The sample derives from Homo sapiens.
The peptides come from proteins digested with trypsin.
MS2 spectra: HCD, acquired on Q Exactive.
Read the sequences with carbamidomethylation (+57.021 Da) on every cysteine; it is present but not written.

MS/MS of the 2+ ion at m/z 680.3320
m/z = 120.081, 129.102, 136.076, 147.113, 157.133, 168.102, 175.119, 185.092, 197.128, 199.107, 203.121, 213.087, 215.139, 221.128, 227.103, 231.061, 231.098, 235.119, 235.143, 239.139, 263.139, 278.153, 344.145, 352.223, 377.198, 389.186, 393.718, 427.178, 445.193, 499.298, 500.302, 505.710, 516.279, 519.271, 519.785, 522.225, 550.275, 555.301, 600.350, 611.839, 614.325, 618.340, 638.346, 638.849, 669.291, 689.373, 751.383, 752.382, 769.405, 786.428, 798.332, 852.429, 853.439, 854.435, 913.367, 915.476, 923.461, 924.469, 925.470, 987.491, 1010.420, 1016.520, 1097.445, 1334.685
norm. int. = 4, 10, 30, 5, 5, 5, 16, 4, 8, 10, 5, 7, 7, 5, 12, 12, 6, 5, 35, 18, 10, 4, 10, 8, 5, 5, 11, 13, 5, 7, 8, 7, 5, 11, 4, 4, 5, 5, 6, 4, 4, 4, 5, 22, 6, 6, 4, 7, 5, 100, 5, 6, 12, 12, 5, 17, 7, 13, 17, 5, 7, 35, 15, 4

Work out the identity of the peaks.
m/z 786.428: y7
m/z 1016.520: y9
m/z 915.476: y8
m/z 175.119: y1
m/z 427.178: b4-H2O
m/z 231.061: b2
m/z 393.718: y7^2+
m/z 519.271: y4
m/z 344.145: b3
m/z 689.373: y6
m/z 445.193: b4
m/z 769.405: y7-NH3
m/z 618.340: y5

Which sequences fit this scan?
{"DDITEPAVCALR": 0.99}

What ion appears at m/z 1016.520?
What appears at m/z 1016.520 is y9, namely the last 9 residues (TEPAVCALR), charge 1+.

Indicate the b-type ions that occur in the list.
b2, b3 and b4.

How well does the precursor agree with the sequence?
Theoretical m/z 680.3323; mass error -0.4 ppm.